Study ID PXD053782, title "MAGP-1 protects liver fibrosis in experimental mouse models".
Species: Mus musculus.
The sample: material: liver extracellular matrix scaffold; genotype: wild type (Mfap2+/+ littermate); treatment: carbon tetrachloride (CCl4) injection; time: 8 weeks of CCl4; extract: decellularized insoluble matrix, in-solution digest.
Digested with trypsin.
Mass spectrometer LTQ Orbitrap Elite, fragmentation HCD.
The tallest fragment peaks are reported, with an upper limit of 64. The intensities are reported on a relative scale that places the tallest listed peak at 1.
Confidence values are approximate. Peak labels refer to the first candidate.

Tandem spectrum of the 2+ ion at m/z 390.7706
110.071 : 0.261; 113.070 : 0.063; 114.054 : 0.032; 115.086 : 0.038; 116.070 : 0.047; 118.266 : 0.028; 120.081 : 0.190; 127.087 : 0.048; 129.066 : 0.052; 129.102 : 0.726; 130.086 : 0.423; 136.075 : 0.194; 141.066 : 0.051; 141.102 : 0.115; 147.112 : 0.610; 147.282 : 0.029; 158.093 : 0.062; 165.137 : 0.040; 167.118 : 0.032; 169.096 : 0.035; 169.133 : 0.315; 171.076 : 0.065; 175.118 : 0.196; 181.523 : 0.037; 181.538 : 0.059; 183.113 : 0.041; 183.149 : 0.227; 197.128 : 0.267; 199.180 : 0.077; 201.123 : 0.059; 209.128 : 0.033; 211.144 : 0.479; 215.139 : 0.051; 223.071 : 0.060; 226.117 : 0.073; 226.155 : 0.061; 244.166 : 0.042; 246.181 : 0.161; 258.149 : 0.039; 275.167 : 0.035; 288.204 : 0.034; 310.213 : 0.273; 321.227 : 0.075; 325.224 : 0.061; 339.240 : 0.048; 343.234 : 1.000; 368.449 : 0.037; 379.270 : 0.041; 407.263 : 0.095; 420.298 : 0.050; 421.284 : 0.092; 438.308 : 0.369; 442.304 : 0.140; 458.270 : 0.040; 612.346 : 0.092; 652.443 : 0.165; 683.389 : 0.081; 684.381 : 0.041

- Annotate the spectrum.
  y1 +K at 147.112; y2 +V at 246.181; y3 +P at 343.234; y4 +V at 442.304; y6 +PL at 652.443; b2 +KP at 226.155; b3 +L at 339.240; b4 +V at 438.308; y1-H2O at 129.102; y1-NH3 at 130.086; y3-H2O at 325.224; b2-NH3 at 209.128; b3-H2O at 321.227; b4-H2O at 420.298; b4-NH3 at 421.284; b4-NH3²⁺ at 211.144; int VP-CO at 169.133; int VP at 197.128; int PLV at 310.213; int PLVP at 407.263

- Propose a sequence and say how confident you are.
  1. KPLVPVK 99%

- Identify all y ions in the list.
  y1, y2, y3, y4 and y6.